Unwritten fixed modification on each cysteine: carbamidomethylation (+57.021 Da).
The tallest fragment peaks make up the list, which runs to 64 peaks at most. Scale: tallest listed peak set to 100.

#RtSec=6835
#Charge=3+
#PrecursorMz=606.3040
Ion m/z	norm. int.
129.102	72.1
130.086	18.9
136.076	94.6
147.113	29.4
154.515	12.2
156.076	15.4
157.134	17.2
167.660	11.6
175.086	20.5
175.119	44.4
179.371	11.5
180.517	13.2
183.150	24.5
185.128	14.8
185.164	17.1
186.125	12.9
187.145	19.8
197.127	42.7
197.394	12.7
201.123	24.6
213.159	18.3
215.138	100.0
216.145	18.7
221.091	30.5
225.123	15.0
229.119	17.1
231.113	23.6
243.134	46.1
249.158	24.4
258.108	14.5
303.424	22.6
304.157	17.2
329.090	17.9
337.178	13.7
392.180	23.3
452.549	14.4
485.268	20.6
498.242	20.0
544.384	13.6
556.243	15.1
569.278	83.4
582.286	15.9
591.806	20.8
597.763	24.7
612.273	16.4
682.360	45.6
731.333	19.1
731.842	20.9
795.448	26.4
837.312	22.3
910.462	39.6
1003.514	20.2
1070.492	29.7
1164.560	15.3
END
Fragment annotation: y1 +H (156.08), y4 +ARD (498.24), y5 +A (569.28), y6 +I (682.36), y7 +L (795.45), y8 +D (910.46), y9 +C (1070.49), y12^2 +YDL (731.33), b2 +EL (243.13), b2-H2O (225.12), a2 (215.14), internal LYD (392.18), imm. Y (136.08), y12^2 isotope (731.84)
Candidates: {"ELLYDLCDLIAARDH": "confident"}
Mods: only the fixed ones
Molecular formula: C79H125N21O26S
Calculated monoisotopic mass: 1815.8825 Da
Intensity explained: 41%
Bond coverage: 9 of 14
Species: Bacillus atrophaeus
Observed mass: 1815.890 Da
Stretches of unproven order: E1-L2, Y4-L6, A12-D14

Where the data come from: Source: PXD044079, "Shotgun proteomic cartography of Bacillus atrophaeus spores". The sample was sourced from Bacillus atrophaeus ATCC 9372. Sample conditions: strain: ATCC 9372; material: spores; extract: SDS-PAGE single band, trypsin digest. The enzyme used for digestion was trypsin. Source instrument: Q Exactive HF.